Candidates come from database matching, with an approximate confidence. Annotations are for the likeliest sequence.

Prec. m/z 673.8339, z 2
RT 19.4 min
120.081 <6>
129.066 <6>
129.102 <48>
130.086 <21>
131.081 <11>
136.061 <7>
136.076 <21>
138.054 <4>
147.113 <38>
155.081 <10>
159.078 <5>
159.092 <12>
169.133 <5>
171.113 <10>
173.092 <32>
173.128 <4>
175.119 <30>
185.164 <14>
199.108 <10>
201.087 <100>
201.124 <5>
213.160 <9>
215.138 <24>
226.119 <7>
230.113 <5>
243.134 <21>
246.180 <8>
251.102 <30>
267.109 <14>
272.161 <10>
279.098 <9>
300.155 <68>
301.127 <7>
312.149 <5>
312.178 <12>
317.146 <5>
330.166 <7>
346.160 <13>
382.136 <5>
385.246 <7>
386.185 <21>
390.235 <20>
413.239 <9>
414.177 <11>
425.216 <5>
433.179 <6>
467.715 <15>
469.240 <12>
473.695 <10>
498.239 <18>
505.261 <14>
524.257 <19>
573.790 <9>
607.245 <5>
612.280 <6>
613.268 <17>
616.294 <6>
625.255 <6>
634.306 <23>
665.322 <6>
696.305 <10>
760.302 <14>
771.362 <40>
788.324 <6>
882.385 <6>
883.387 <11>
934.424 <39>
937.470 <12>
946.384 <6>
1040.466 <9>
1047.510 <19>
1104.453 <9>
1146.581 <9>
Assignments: 147.11 [y1+]; 246.18 [y2+]; 390.24 [y4+]; 505.26 [y5+]; 634.31 [y6+]; 771.36 [y7+]; 386.19 [y7++]; 934.42 [y8+]; 467.72 [y8++]; 1047.51 [y9+]; 524.26 [y9++]; 1146.58 [y10+]; 573.79 [y10++]; 201.09 [b2+]; 300.16 [b3+]; 413.24 [b4+]; 129.10 [y1-H2O+]; 130.09 [y1-NH3+]; 616.29 [y6-H2O+]; 173.09 [a2+]; 272.16 [a3+]; 385.25 [a4+]; 665.32 [p-NH3++]; 185.16 [internal-VL-CO]; 213.16 [internal-VL]; 267.11 [internal-HE]; 301.13 [internal-YH]; 382.14 [internal-HED]; 136.08 [Imm-Y]
Peptide matches:
* AEVLYHEDGSVK (99%)
PTMs: none; Mass error: +1.4 ppm; Bonds covered: 9 of 11; Measured neutral mass: 1345.653 Da; Peptide ends: one end was not made by the enzyme; Order not shown by the fragments: A1-E2, G9-S10

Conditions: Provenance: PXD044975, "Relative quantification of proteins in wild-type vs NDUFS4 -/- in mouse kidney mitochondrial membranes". Organism of origin: Mus musculus. Kidney mitochondrial membranes (20 µg) digested with trypsin in 0.5% deoxycholate for 48 h; deoxycholate removed by ethyl acetate extraction; nano C18 reverse-phase LC, 84 min gradient; Q Exactive Plus, HCD top-10 DDA, label-free. Proteins were proteolysed with trypsin. Fragmented by HCD.